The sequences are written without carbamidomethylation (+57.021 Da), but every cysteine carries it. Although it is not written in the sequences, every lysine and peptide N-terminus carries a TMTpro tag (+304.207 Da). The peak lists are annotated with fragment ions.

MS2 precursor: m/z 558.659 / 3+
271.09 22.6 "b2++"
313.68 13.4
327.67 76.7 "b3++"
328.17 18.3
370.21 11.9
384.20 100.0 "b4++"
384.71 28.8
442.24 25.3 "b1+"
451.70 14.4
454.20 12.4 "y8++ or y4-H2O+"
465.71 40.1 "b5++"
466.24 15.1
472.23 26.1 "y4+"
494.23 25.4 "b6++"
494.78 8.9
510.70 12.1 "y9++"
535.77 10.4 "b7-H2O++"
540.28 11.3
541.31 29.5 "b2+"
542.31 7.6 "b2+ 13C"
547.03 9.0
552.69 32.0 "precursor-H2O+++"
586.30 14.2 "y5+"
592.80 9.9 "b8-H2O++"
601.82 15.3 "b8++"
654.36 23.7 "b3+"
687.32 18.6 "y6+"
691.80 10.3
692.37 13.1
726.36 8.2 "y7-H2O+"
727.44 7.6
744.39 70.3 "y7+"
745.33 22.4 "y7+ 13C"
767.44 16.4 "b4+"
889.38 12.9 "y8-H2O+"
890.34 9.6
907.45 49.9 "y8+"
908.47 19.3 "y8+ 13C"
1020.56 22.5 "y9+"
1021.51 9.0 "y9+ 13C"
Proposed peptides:
#1 HVLLYGTNPLSR (prob. 0.99)
Elemental formula: C70[13C]7H125N19[15N]2O20
Matched intensity: 81%
Source protein: Histone deacetylase 7 (HDAC7, Q8WUI4)
Residues: 585-596
Protein's organism: Homo sapiens
Measured neutral mass: 1672.955 Da
Residues the ladder does not order: P9-R12

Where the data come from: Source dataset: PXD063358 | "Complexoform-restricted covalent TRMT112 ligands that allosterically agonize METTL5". The sample originates from Homo sapiens. Sample conditions: strain: Ramos; material: cells; extract: streptavidin enrichment of probe-labelled proteins (protein-directed ABPP); method: TMT multiplex, MS3, Orbitrap; multiplexed conditions: DMSO or competitors FWG-1A, FWG-1B, FWG-2A, FWG-2B (50 µM, 3 h) followed by alkyne probes FWG-3A, FWG-3B, FWG-4A, FWG-4B (10 µM, 1 h); fraction: 01. Proteolytic enzyme: trypsin. The technique used to fragment the peptides was CID. Fragment masses are of low resolution, good to about 0.5 m/z.